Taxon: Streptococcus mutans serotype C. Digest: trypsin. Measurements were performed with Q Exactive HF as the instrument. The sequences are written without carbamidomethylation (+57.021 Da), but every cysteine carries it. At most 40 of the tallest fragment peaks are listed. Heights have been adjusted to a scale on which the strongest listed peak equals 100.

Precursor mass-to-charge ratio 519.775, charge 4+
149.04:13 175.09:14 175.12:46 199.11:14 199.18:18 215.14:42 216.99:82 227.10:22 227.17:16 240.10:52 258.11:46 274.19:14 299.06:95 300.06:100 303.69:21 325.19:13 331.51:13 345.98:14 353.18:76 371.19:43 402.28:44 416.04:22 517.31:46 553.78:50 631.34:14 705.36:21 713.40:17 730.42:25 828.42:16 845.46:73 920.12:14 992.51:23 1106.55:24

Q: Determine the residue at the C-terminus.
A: Arginine (R).

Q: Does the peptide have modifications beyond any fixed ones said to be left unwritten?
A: No, none.

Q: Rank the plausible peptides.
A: EQLIFPEINFDNVDKVR - near certain, 99%

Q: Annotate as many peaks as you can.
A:
353.18  b3-H2O
845.46  y7
240.10  b2-H2O
553.78  y9^2+
517.31  y4
258.11  b2
175.12  y1
402.28  y3
371.19  b3
730.42  y6
1106.55  y9
992.51  y8
227.10  int(PE)
199.18  int(LI-CO)
713.40  y6-NH3
828.42  y7-NH3
227.17  int(LI)
274.19  y2
199.11  int(PE-CO)
631.34  b5
331.51  y8^3+

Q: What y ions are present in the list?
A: y1, y2, y3, y4, y6, y7, y8 and y9.

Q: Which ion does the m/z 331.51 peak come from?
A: It is y8^3+ at m/z 331.51: the last 8 residues (FDNVDKVR), charge 3+.